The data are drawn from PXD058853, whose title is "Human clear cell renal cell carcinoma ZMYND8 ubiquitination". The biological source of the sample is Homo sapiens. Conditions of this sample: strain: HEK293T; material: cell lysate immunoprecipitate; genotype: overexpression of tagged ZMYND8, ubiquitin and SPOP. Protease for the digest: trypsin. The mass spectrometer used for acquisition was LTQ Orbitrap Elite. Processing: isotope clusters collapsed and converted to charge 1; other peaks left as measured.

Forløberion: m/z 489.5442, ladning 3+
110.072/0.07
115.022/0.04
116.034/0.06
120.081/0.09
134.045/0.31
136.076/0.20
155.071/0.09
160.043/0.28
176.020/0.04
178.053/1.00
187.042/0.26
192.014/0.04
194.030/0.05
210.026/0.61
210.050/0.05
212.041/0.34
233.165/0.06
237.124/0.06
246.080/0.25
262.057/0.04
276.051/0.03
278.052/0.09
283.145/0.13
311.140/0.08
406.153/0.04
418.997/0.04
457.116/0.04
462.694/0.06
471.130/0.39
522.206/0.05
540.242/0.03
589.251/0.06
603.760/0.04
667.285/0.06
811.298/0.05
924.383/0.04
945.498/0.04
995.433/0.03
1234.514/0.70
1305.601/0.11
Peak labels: y1 +D 134.045; y9^2 522.206; b2 +YF 311.140; b9^2 589.251; b10 +G 1234.514; y1-H2O 116.034; a2 283.145; imm. H 110.072; imm. F 120.081; imm. Y 136.076
Best candidate: YFLHDDRDDGVD
Estimated confidence: strong
Monoisotopic mass: 1465.6110 Da | Matched intensity: 29% | Cleavages seen: 5 of 11 | Organism: Homo sapiens | Termini: one end was not made by the enzyme